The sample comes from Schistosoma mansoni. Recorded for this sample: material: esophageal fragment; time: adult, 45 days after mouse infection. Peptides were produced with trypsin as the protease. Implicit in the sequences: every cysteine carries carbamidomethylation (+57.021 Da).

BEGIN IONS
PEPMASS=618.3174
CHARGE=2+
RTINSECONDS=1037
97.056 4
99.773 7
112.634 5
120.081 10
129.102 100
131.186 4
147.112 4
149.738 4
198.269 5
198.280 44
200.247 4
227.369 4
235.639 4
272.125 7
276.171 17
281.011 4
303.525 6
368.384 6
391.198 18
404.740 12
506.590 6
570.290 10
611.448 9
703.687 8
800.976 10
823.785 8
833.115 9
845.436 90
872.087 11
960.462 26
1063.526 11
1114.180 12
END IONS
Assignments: 147.112: y1, 845.436: y8, 276.171: b2, 391.198: b3, 129.102: y1-H2O, 570.290: internal-PTADGK, 120.081: immonium F
Rank 1: FKDPTADGKEK 90%
Monoisotopic mass: 1234.6194 Da; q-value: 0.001; Source protein: H(+)-transporting two-sector ATPase (A0A3Q0KP48); Species: Schistosoma mansoni; Measured neutral mass: 1234.620 Da; Order not shown by the fragments: F1-K2, P4-E10